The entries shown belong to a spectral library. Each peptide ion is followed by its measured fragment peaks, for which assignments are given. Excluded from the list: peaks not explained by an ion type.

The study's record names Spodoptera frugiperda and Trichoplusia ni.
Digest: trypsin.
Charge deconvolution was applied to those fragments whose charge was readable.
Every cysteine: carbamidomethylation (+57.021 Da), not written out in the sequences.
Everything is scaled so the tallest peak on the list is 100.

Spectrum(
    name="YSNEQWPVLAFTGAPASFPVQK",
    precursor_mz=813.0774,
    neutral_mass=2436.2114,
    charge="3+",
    ms2=[(120.081, 20, "immonium F"), (136.076, 9, "immonium Y"), (141.102, 2, "int(AP-CO)"), (147.113, 4, "y(1)"), (159.077, 3, "int(TG)"), (159.091, 3, "immonium W"), (169.097, 3, "int(AP)"), (169.134, 4, "int(PV-CO)"), (197.130, 5, "int(PV)"), (258.145, 3, "y(2)-NH3"), (275.170, 4, "y(2)"), (310.213, 4, "int(PVL)"), (325.187, 5, "int(PVQ)"), (381.247, 5, "int(PVLA)"), (403.197, 4, "int(PASF)"), (471.294, 44, "y(4)"), (500.254, 3, "int(PASFP)"), (618.367, 4, "y(5)"), (622.250, 4, "b(5)"), (705.398, 19, "y(6)"), (776.433, 3, "y(7)"), (791.299, 4, "b(6)-NH3"), (808.327, 17, "b(6)"), (873.483, 100, "y(8)"), (944.510, 4, "y(9)"), (1001.541, 16, "y(10)"), (1004.454, 20, "b(8)"), (1102.584, 11, "y(11)"), (1188.561, 5, "b(10)"), (1249.667, 4, "y(12)")]
)
Confidence in the match: firm

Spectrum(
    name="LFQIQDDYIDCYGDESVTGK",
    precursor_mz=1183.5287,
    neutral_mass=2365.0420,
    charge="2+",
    ms2=[(120.081, 13, "immonium F"), (129.102, 4, "y(1)-H2O"), (130.086, 2, "y(1)-NH3"), (136.076, 5, "immonium Y"), (147.113, 3, "y(1)"), (204.134, 14, "y(2)"), (214.155, 11, "int(QI-CO)"), (233.165, 34, "a(2)"), (242.150, 15, "int(QI)"), (261.160, 30, "b(2)"), (276.064, 3, "int(DC)"), (276.134, 22, "int(FQ)"), (305.182, 36, "y(3)"), (371.210, 3, "b(3)-H2O"), (389.218, 100, "b(3)"), (394.127, 3, "int(DDY)"), (404.250, 7, "y(4)"), (439.129, 2, "int(DCY)"), (472.206, 3, "int(IQDD)"), (474.309, 3, "a(4)"), (491.280, 23, "y(5)"), (496.151, 4, "int(DCYG)"), (502.301, 7, "b(4)"), (522.184, 8, "int(QDDY)"), (620.325, 21, "y(6)"), (735.345, 8, "y(7)"), (792.372, 41, "y(8)"), (843.386, 2, "b(7)-NH3"), (955.438, 20, "y(9)"), (1115.476, 22, "y(10)"), (1213.478, 4, "y(11)-NH3"), (1230.491, 85, "y(11)"), (1343.585, 20, "y(12)"), (1344.578, 20, "y(12)+i"), (1621.665, 26, "y(14)"), (1847.717, 16, "y(16)-NH3"), (1864.752, 18, "y(16)")]
)
Confidence in the match: firm

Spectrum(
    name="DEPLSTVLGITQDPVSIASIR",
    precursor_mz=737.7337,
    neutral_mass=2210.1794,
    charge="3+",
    ms2=[(143.118, 2, "int(LG-CO)"), (169.134, 5, "int(PV-CO)"), (171.113, 1, "int(LG)"), (175.119, 3, "y(1)"), (183.149, 5, "int(PL-CO)"), (197.128, 2, "int(PV)"), (211.144, 3, "int(PL)"), (217.083, 9, "a(2)"), (230.114, 6, "int(TQ)"), (244.094, 3, "int(QD)"), (245.076, 8, "b(2)"), (254.150, 2, "int(GIT-H2O)"), (270.180, 2, "int(VLG)"), (272.163, 1, "int(GIT)"), (280.167, 2, "int(PLS-H2O)"), (284.162, 2, "int(PVS)"), (298.176, 5, "int(PLS)"), (342.129, 5, "b(3)"), (345.141, 11, "int(TQD)"), (375.236, 4, "y(3)"), (399.225, 3, "int(PLST)"), (446.273, 12, "y(4)"), (455.216, 3, "b(4)"), (498.293, 4, "int(PLSTV)"), (559.358, 6, "y(5)"), (625.285, 2, "b(6)-H2O"), (646.389, 34, "y(6)"), (724.354, 7, "b(7)-H2O"), (742.360, 2, "b(7)"), (745.460, 9, "y(7)"), (842.511, 100, "y(8)"), (855.451, 2, "b(8)"), (894.460, 3, "b(9)-H2O"), (912.474, 5, "b(9)"), (957.538, 34, "y(9)"), (1025.554, 1, "b(10)"), (1067.584, 2, "y(10)-H2O"), (1068.578, 2, "y(10)-NH3"), (1085.597, 16, "y(10)"), (1186.643, 21, "y(11)"), (1356.750, 8, "y(13)"), (1469.848, 2, "y(14)"), (1470.838, 2, "y(14)+i")]
)
Confidence in the match: firm

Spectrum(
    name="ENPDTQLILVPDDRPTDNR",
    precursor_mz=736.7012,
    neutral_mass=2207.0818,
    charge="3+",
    ms2=[(175.119, 4, "y(1)"), (185.092, 4, "int(PD-CO)"), (213.087, 14, "int(PD)"), (216.098, 3, "a(2)"), (226.083, 11, "b(2)-H2O"), (227.175, 4, "int(LI)"), (230.114, 4, "int(TQ)"), (244.093, 8, "b(2)"), (272.135, 5, "y(2)-NH3"), (289.162, 60, "y(2)"), (296.125, 7, "int(PDT-H2O)"), (314.135, 13, "int(PDT)"), (343.198, 3, "int(TQL)"), (442.194, 13, "int(PDTQ)"), (470.234, 3, "int(DRPT)"), (555.279, 11, "int(PDTQL)"), (585.265, 8, "y(5)-NH3"), (602.291, 9, "y(5)"), (668.366, 7, "int(PDTQLI)"), (758.392, 21, "y(6)"), (780.351, 5, "b(7)-H2O"), (873.419, 41, "y(7)"), (1068.473, 22, "y(9)-NH3"), (1085.499, 45, "y(9)"), (1167.542, 3, "y(10)-NH3"), (1184.567, 27, "y(10)"), (1280.627, 4, "y(11)-NH3"), (1297.656, 57, "y(11)"), (1410.736, 84, "y(12)"), (1523.823, 74, "y(13)"), (1634.853, 16, "y(14)-NH3"), (1651.880, 35, "y(14)"), (1752.928, 54, "y(15)"), (1849.935, 9, "y(16)-H2O"), (1867.953, 28, "y(16)"), (1946.985, 10, "y(17)-H2O"), (1965.006, 100, "y(17)")]
)
Confidence in the match: firm